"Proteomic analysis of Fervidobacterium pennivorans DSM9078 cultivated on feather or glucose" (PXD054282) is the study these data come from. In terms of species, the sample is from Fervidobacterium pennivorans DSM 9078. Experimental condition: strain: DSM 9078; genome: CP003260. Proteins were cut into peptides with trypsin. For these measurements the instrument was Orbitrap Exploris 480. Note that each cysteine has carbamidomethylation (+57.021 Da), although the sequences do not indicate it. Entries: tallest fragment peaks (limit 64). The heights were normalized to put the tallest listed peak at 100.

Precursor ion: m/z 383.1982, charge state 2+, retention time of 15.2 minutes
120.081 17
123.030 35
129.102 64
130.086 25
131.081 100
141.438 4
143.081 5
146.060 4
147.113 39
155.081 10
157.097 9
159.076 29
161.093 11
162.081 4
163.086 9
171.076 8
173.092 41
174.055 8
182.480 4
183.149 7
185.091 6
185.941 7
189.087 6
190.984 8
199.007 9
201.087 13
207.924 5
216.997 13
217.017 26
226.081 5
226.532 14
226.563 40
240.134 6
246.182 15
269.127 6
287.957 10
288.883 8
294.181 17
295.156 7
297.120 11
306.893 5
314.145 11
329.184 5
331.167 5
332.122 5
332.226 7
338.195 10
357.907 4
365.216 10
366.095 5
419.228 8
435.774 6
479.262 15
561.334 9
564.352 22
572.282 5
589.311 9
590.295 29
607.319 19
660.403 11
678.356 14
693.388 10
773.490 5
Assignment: SAQNAFK
Match probability: 0.99
Runners-up: -
Mods: none; Molecular formula: C33H52N10O11; Precursor mass error: +0.2 ppm; Intensity explained: 45%; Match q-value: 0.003
Fragment assignments: 120.081 is imm(F), 129.102 is y1-H2O, 130.086 is y1-NH3, 131.081 is a2, 147.113 is y1, 159.076 is b2, 240.134 is y4++, 269.127 is b3-H2O, 294.181 is y2, 314.145 is int. AQN, 331.167 is y6-NH3++, 365.216 is y3, 479.262 is y4, 590.295 is y5-NH3, 607.319 is y5, 678.356 is y6